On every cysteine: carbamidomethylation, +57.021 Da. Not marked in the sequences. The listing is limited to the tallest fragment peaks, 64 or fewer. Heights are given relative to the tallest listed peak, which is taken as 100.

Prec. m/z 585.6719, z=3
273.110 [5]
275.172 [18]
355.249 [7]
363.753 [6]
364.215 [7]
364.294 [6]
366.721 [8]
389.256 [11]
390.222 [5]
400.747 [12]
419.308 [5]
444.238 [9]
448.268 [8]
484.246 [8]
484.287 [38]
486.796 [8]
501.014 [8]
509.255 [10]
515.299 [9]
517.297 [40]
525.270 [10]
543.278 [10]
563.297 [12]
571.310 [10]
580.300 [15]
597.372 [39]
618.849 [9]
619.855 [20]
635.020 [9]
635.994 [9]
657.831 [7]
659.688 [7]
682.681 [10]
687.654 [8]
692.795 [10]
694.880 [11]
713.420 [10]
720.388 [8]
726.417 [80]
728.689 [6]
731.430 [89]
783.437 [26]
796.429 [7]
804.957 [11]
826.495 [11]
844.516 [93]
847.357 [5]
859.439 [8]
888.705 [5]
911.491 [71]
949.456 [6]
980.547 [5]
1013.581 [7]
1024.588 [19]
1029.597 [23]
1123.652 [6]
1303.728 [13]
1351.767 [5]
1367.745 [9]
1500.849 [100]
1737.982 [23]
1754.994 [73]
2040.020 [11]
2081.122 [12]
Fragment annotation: 275.172 -> y3 +GAK; 517.297 -> y5 +EL; 731.430 -> y6 +K(hib); 844.516 -> y7 +L; 486.796 -> y8^2 +Q; 1029.597 -> y9 +G; 515.299 -> y9^2; 355.249 -> b3 +RVV; 484.287 -> b4 +E; 597.372 -> b5 +L; 726.417 -> b6 +E; 783.437 -> b7 +G; 911.491 -> b8 +Q; 1024.588 -> b9 +L; 619.855 -> b10^2 +K(hib); 1367.745 -> b11 +E; 804.957 -> b14^2 +LGA; 713.420 -> y6-H2O; 826.495 -> y7-H2O; 571.310 -> y10-NH3^2; 796.429 -> b14-NH3^2; 1754.994 -> precursor
Sequence: RVVELEGQLK(hib)ELGAK [90%]
Modifications: hydroxyisobutyrylation on K10
Calculated mass: 1753.9938 Da
Mass error: +0.0 ppm
Bonds covered: 11 of 14
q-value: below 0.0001

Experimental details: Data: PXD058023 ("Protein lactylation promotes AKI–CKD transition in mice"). The specimen is from Mus musculus. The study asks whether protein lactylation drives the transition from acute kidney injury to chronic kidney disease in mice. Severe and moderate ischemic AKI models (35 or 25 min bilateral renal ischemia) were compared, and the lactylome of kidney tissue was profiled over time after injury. Sample details: material: kidney. Protease: trypsin. Mass spectrometer used: timsTOF Pro. Note that fragments of known charge are reported as if singly charged.